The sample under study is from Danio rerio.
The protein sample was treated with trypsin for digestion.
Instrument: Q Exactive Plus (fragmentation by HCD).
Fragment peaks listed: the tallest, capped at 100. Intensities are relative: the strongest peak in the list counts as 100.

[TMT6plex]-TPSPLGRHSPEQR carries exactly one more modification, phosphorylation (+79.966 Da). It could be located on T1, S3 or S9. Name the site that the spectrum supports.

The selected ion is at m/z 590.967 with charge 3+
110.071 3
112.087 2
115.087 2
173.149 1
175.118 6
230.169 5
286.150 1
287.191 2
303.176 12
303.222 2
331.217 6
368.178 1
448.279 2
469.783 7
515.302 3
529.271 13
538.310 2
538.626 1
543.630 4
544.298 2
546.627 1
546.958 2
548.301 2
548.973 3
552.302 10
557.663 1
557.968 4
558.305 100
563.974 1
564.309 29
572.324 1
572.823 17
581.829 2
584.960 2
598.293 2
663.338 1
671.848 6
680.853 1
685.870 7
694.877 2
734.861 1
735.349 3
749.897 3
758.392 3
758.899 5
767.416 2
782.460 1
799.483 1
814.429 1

The position is S9, as in [TMT6plex]-TPSPLGRHS[Phospho]PEQR. The ions b7++ at 469.783, b3 at 515.302 and b8++ at 538.310 fit S9 and not S3. Agreement with b1 at 331.217, b7++ at 469.783 and b3 at 515.302 is found for S9 but not for T1.

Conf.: confident
Fragment matches: 175.12 (y1); 303.18 (y2); 529.27 (y4); 331.22 (b1); 515.30 (b3); 782.46 (b6); 469.78 (b7++); 538.31 (b8++); 734.86 (b11++); 286.15 (y2-NH3); 598.29 (y5-H3PO4); 735.35 (y6-H3PO4); 368.18 (y6-H3PO4++); 671.85 (y12-H3PO4++); 572.82 (b9-H3PO4++); 685.87 (b11-H3PO4++); 749.90 (b12-H3PO4++); 303.22 (a1); 558.31 (parent-H3PO4+++); 584.96 (parent-H2O+++); 110.07 (imm H); 112.09 (imm R-NH3); 230.17 (tag ion)